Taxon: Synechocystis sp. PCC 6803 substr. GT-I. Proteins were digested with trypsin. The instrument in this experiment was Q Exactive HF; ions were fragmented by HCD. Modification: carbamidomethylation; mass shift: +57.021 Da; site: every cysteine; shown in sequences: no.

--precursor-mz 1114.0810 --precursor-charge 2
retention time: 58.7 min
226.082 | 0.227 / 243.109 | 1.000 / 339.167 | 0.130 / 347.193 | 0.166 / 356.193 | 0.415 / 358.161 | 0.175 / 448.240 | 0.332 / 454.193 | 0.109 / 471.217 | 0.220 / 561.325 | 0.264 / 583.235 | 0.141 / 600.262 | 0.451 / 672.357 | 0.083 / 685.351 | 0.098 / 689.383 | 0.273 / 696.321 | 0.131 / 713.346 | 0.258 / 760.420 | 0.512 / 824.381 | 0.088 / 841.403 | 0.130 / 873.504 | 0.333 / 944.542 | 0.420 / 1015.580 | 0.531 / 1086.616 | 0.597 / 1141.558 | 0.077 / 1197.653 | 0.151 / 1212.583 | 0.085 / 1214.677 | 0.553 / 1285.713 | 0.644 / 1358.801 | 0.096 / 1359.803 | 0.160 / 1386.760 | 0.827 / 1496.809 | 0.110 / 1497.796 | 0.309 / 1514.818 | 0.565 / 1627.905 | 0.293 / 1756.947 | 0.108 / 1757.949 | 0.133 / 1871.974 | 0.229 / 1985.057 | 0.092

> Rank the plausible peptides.
NQLDELQTAQAAALAQLTAEK
Conf.: 99%
Also possible: nothing close

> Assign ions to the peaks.
y3 +AEK = 347.193, y4 +T = 448.240, y5 +L = 561.325, y6 +Q = 689.383, y7 +A = 760.420, y8 +L = 873.504, y9 +A = 944.542, y10 +A = 1015.580, y11 +A = 1086.616, y12 +Q = 1214.677, y13 +A = 1285.713, y14 +T = 1386.760, y15 +Q = 1514.818, y16 +L = 1627.905, y17 +E = 1756.947, y18 +D = 1871.974, y19 +L = 1985.057, b2 +NQ = 243.109, b3 +L = 356.193, b4 +D = 471.217, b5 +E = 600.262, b6 +L = 713.346, b7 +Q = 841.403, b10 +TAQ = 1141.558, b11 +A = 1212.583, y6-NH3 = 672.357, y12-NH3 = 1197.653, y15-H2O = 1496.809, y15-NH3 = 1497.796, b2-NH3 = 226.082, b3-NH3 = 339.167, b4-NH3 = 454.193, b5-NH3 = 583.235, b6-NH3 = 696.321, b7-NH3 = 824.381, a6 = 685.351, int LDE = 358.161, y17 isotope = 1757.949

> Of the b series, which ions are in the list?
b2, b3, b4, b5, b6, b7, b10 and b11.

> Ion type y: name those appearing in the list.
y3, y4, y5, y6, y7, y8, y9, y10, y11, y12, y13, y14, y15, y16, y17, y18 and y19.

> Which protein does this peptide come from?
Sll1665 protein (sll1665, P72805), residues 80 to 100.

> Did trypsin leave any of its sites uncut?
No missed sites.